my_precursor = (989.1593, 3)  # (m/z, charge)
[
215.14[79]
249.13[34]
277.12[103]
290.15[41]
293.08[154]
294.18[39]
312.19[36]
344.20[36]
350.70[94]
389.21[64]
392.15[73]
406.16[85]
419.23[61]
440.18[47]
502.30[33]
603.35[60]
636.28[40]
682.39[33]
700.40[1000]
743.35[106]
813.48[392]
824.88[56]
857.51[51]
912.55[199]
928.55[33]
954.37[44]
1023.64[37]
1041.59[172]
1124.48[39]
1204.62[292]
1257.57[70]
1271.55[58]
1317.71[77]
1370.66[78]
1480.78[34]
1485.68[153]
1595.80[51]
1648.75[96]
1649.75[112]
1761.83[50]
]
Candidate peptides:
  LTFGIENTHEDIDYLM[Dioxidation]EVLPTIVDR: fairly confident
Elemental formula: C131H205N31O45S
Theoretical neutral mass: 2964.4427 Da
Intensity explained: 93%
Protein: Cysteine desulfurase IscS (iscS, A3DDC6)
Species: Acetivibrio thermocellus
Measured neutral mass: 2964.456 Da
Matched peaks: 215.14 [b2]; 249.13 [int(TF)]; 277.12 [int(LM[Dioxidation])]; 290.15 [y2]; 293.08 [int(M[Dioxidation]E)]; 294.18 [int(LPT-H2O)]; 312.19 [int(LPT)]; 344.20 [b3-H2O]; 350.70 [y6(2+)]; 389.21 [y3]; 392.15 [int(M[Dioxidation]EV)]; 406.16 [int(LM[Dioxidation]E)]; 419.23 [b4]; 440.18 [int(YLM[Dioxidation])]; 502.30 [y4]; 603.35 [y5]; 682.39 [y6-H2O]; 700.40 [y6]; 743.35 [b13(2+)]; 813.48 [y7]; 824.88 [b14(2+)]; 912.55 [y8]; 1041.59 [y9]; 1204.62 [y10]; 1257.57 [b11]; 1317.71 [y11]; 1370.66 [b12]; 1480.78 [y12]; 1485.68 [b13]; 1595.80 [y13]; 1648.75 [b14]; 1649.75 [b14 13C]; 1761.83 [b15]

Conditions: Experimental condition: organism: SEM1b microbial consortium (Ruminiclostridium thermocellum, Coprothermobacter proteolyticus, Methanothermobacter thermautotrophicus and others); material: cells from culture; medium: spruce cellulose medium; time: 23 h. The protease here was trypsin. Instrument = Q Exactive; fragmentation = HCD.